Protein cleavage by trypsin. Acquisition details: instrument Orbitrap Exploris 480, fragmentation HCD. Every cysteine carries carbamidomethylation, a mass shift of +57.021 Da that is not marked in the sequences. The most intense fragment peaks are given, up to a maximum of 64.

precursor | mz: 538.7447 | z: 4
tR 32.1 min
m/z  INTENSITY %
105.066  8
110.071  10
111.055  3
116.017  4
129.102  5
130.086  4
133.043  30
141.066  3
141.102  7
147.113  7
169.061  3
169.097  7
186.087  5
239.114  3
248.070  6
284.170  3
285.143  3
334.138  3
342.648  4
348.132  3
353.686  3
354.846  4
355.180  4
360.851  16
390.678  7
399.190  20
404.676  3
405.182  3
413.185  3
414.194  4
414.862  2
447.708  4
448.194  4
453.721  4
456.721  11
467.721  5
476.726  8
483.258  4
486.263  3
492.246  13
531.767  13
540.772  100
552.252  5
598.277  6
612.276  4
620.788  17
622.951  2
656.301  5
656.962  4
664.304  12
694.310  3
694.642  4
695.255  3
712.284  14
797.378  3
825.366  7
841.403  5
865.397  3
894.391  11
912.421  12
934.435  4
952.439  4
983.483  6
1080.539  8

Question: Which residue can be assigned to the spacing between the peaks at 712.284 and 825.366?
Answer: A gap of 113.082 fits leucine or isoleucine (L/I), residue mass 113.084.

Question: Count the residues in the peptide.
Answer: A total of 19 residues.

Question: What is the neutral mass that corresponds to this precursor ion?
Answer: Computed: 2150.950 Da. Method: (m/z − 1.00728) × 4.

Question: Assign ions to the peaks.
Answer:
y1: 147.113
y2: 284.170
y5: 598.277
y7: 841.403
y9: 983.483
y9++: 492.246
y10: 1080.539
y10++: 540.772
y10+++: 360.851
y11++: 620.788
y11+++: 414.194
y12++: 664.304
y17+++: 656.301
y18+++: 694.310
b2: 186.087
b5: 552.252
b6: 712.284
b7: 825.366
b7++: 413.185
y1-H2O: 129.102
y1-NH3: 130.086
y10-H2O++: 531.767
y11-NH3++: 612.276
b2-NH3: 169.061
b6-NH3: 695.255
b6-NH3++: 348.132
b7-NH3++: 404.676
b8-H2O: 894.391
b8-NH3++: 448.194
int(PA-CO): 141.102
int(PA): 169.097
int(TH): 239.114
int(SC): 248.070
immonium H: 110.071
immonium C(cam): 133.043
b7-NH3++ iso1: 405.182
y18+++ iso1: 694.642

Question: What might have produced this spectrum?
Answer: ANTHQCLSCPAASRPGCHK - 99%

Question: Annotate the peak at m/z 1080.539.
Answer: The peak at m/z 1080.539 belongs to y10, i.e. the last 10 residues (PAASRPGCHK), charge 1+.